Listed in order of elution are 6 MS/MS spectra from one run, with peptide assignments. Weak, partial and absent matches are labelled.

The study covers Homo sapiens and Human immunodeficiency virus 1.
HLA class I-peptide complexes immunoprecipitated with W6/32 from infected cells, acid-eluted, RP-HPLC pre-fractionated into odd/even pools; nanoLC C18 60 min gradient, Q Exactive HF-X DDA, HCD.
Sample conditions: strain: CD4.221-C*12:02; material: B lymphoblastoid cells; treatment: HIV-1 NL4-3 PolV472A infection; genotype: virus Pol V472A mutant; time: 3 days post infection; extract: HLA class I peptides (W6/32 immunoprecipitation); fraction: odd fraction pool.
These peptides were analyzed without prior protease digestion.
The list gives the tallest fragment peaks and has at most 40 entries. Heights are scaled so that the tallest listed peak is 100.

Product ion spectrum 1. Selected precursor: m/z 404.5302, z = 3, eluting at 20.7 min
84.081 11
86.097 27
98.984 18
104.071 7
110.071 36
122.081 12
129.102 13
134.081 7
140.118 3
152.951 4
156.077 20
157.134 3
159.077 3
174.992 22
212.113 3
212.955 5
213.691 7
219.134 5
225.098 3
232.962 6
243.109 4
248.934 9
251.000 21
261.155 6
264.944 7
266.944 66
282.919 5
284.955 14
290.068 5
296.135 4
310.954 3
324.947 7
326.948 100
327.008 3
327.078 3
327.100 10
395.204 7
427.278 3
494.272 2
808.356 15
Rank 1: LARQVDGDNSH, 60%; else other, 40%
Observed mass: 1210.569 Da
Matched peaks: 86.097: imm(L/I), 110.071: imm(H), 156.077: y1+, 157.134: a2+, 225.098: y2-H2O+, 243.109: y2+

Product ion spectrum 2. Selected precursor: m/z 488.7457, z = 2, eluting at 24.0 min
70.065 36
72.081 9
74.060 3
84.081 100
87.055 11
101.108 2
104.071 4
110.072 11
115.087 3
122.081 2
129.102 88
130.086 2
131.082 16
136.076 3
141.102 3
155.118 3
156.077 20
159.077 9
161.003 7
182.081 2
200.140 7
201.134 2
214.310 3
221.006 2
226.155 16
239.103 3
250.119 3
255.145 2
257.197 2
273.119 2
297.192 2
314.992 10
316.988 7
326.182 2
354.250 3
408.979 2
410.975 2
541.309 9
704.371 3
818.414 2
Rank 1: SANYSKAVH, 99%
Mods: none
Molecular formula: C42H65N13O14
Mass error: -0.6 ppm
Taxon: Homo sapiens
Observed mass: 975.477 Da
Matched peaks: 72.081: imm(V), 84.081: imm(K-NH3), 87.055: imm(N), 101.108: imm(K), 110.072: imm(H), 131.082: a2+, 136.076: imm(Y), 156.077: y1+, 159.077: b2+, 255.145: y2+, 273.119: b3+, 326.182: y3+, 541.309: y5+, 704.371: y6+, 818.414: y7+

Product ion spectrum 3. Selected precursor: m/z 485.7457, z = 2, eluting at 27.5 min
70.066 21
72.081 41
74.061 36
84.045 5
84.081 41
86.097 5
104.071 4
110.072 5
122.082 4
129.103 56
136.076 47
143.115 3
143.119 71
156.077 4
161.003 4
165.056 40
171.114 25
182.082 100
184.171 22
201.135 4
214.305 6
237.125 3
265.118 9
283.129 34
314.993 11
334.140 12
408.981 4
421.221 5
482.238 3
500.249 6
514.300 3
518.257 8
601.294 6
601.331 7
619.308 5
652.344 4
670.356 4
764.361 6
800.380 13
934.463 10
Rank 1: AVKTNSSTY, 99%
Mods: none
Molecular formula: C41H67N11O16
Mass error: +0.1 ppm
Taxon: Homo sapiens
Observed mass: 969.477 Da
Matched peaks: 72.081: imm(V), 74.061: imm(T), 84.081: imm(K-NH3), 136.076: imm(Y), 143.119: a2+, 171.114: b2+, 182.082: y1+, 265.118: y2-H2O+, 283.129: y2+, 514.300: b5+, 601.331: b6+, 670.356: b7-H2O+, 800.380: y7+

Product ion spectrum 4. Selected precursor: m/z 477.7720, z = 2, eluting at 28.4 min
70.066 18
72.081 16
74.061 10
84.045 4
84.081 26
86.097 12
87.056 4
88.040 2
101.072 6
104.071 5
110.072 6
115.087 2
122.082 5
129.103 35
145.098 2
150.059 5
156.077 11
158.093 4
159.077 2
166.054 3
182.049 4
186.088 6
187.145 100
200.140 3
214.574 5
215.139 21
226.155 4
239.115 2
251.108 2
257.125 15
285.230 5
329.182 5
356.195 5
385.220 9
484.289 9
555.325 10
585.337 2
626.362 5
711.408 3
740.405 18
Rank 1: TINAAVKTH, 99%
Mods: none
Molecular formula: C41H71N13O13
Mass error: +0.0 ppm
Taxon: Homo sapiens
Observed mass: 953.529 Da
Matched peaks: 72.081: imm(V), 74.061: a1+, 84.081: imm(K-NH3), 86.097: imm(L/I), 87.056: imm(N), 110.072: imm(H), 156.077: y1+, 158.093: int. NA-CO, 186.088: int. NA, 187.145: a2+, 215.139: b2+, 239.115: y2-H2O+, 257.125: y2+, 329.182: b3+, 356.195: int. NAAV, 385.220: y3+, 484.289: y4+, 555.325: y5+, 626.362: y6+, 740.405: y7+

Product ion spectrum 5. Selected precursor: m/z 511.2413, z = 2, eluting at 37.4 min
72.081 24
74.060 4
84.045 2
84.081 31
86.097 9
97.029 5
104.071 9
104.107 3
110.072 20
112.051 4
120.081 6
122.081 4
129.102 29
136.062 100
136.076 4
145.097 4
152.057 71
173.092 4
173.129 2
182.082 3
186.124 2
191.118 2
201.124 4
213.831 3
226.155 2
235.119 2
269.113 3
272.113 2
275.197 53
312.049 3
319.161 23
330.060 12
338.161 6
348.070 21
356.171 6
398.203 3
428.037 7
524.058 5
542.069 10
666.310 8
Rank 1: AFHPDGKSY, 90%
Mods: none
Molecular formula: C47H64N12O14
Mass error: +1.5 ppm
Taxon: Homo sapiens
Observed mass: 1020.468 Da
Matched peaks: 84.081: imm(K-NH3), 110.072: imm(H), 120.081: imm(F), 136.076: imm(Y), 182.082: y1+, 191.118: a2+, 269.113: y2+, 338.161: b3-H2O+, 356.171: b3+, 666.310: y6+

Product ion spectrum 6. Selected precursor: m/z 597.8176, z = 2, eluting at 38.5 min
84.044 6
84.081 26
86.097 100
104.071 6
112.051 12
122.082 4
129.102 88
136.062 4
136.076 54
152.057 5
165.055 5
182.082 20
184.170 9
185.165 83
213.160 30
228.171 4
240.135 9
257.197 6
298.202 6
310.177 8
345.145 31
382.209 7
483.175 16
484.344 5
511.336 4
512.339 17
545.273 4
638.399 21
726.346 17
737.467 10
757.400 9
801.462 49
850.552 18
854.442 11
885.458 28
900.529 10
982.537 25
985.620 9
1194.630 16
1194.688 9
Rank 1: IAREWTQKY, 70%; else LAREWTQKY, 20%
The sequence fits with Ile and with Leu.
Observed mass: 1193.621 Da
Matched peaks under the best match: 84.044: imm(E-H2O), 84.081: imm(K-NH3), 86.097: imm(L/I), 136.076: imm(Y), 182.082: y1+, 310.177: y2+, 757.400: b6+, 885.458: b7+, 1194.630: prec+